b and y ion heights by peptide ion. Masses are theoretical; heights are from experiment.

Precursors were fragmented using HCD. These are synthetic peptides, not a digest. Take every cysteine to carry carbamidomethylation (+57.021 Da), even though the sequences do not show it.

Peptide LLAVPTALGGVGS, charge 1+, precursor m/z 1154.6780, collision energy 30
(227.175 280) <b(2)>
(298.213 579) <b(3)>
(376.183 30) <y(5)>
(397.281 140) <b(4)>
(489.267 110) <y(6)>
(560.304 40) <y(7)>
(595.381 40) <b(6)>
(666.419 200) <b(7)>
(758.404 999) <y(9)>
(779.503 80) <b(8)>
(857.473 70) <y(10)>
(893.545 140) <b(10)>
(992.614 50) <b(11)>

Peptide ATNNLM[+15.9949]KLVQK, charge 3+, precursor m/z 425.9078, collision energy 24
(147.113 50) <y(1)>
(173.092 150) <b(2)>
(275.171 30) <y(2)>
(308.213 20) <y(5)++>
(374.240 50) <y(3)>
(381.731 30) <y(6)++>
(438.273 30) <y(7)++>
(487.324 30) <y(4)>
(495.294 120) <y(8)++>
(552.316 999) <y(9)++>
(602.840 619) <y(10)++>
(615.419 20) <y(5)>
(762.454 20) <y(6)>
(875.538 20) <y(7)>

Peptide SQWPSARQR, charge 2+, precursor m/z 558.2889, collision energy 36
(175.119 227) <y(1)>
(216.098 999) <b(2)>
(303.178 51) <y(2)>
(357.704 371) <y(6)++>
(402.177 72) <b(3)>
(450.744 319) <y(7)++>
(514.773 31) <y(8)++>
(617.348 51) <y(5)>
(714.401 525) <y(6)>
(813.400 62) <b(7)>
(900.480 144) <y(7)>

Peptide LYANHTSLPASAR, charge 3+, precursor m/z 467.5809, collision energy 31
(175.119 100) <y(1)>
(246.156 20) <y(2)>
(251.143 390) <y(5)++>
(277.155 80) <b(2)>
(333.188 160) <y(3)>
(404.225 300) <y(4)>
(470.254 160) <y(9)++>
(501.278 999) <y(5)>
(527.275 50) <y(10)++>
(562.794 120) <y(11)++>
(599.294 30) <b(5)>
(614.362 90) <y(6)>
(644.326 190) <y(12)++>
(700.341 20) <b(6)>
(701.394 310) <y(7)>
(787.373 80) <b(7)>
(802.442 290) <y(8)>
(900.457 20) <b(8)>
(939.501 40) <y(9)>

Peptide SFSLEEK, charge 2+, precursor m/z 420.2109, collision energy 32
(147.113 210) <y(1)>
(235.108 230) <b(2)>
(276.155 360) <y(2)>
(322.140 20) <b(3)>
(405.198 180) <y(3)>
(518.282 140) <y(4)>
(605.314 999) <y(5)>
(752.383 60) <y(6)>

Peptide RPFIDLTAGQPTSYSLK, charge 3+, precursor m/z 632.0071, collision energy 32
(147.113 260) <y(1)>
(260.197 70) <y(2)>
(347.229 100) <y(3)>
(398.216 270) <y(7)++>
(422.240 90) <b(7)++>
(457.758 70) <b(8)++>
(486.269 50) <b(9)++>
(514.314 60) <b(4)>
(597.324 80) <y(5)>
(629.341 300) <b(5)>
(698.372 140) <y(6)>
(742.425 300) <b(6)>
(795.425 999) <y(7)>
(843.472 280) <b(7)>
(914.509 150) <b(8)>
(971.531 160) <b(9)>
(980.505 170) <y(9)>
(1051.542 70) <y(10)>
(1099.589 120) <b(10)>

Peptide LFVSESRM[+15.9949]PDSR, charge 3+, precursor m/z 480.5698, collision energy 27
(175.119 10) <y(1)>
(261.160 210) <b(2)>
(262.151 230) <y(2)>
(432.703 40) <y(7)++>
(474.231 20) <y(4)>
(497.225 40) <y(8)++>
(540.741 350) <y(9)++>
(590.275 999) <y(10)++>
(663.809 340) <y(11)++>

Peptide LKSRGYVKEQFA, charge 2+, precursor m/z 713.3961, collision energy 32
(237.123 230) <y(2)>
(365.182 90) <y(3)>
(466.787 170) <b(8)++>
(485.319 120) <b(4)>
(531.309 310) <b(9)++>
(595.338 999) <b(10)++>
(622.320 120) <y(5)>
(668.872 899) <b(11)++>
(705.404 300) <b(6)>
(804.473 579) <b(7)>
(932.568 549) <b(8)>
(1061.610 420) <b(9)>
(1189.669 100) <b(10)>